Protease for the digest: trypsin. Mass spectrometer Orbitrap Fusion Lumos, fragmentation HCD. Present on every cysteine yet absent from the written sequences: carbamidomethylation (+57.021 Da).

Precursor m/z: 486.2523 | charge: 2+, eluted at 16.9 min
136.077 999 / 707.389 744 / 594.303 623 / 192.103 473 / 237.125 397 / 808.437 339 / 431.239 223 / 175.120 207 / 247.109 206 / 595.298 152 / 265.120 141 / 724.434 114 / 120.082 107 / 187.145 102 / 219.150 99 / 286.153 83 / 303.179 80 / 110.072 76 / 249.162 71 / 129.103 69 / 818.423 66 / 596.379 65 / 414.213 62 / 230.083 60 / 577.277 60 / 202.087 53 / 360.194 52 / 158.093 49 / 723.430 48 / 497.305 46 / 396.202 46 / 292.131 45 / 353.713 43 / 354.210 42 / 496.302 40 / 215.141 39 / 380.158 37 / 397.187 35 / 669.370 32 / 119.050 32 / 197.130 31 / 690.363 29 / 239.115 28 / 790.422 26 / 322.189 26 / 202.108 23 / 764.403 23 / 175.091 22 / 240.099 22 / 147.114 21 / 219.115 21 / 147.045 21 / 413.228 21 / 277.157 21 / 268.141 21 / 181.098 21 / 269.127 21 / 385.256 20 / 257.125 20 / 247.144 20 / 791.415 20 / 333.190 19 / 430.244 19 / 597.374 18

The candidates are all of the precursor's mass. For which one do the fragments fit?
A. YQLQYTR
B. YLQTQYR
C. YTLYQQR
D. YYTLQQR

(C)

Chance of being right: 99%
Explained peaks: 136.077 is imm. Y; 158.093 is y1-NH3+; 175.120 is y1+; 187.145 is int(TL-CO); 197.130 is int(TL-H2O); 215.141 is int(TL); 237.125 is a2+; 247.109 is b2-H2O+; 249.162 is int(LY-CO); 257.125 is int(QQ); 265.120 is b2+; 277.157 is int(LY); 286.153 is y2-NH3+; 292.131 is int(YQ); 303.179 is y2+; 360.194 is b3-H2O+; 413.228 is y3-H2O+; 414.213 is y3-NH3+; 431.239 is y3+; 577.277 is y4-NH3+; 594.303 is y4+; 690.363 is y5-NH3+; 707.389 is y5+; 790.422 is y6-H2O+; 791.415 is y6-NH3+; 808.437 is y6+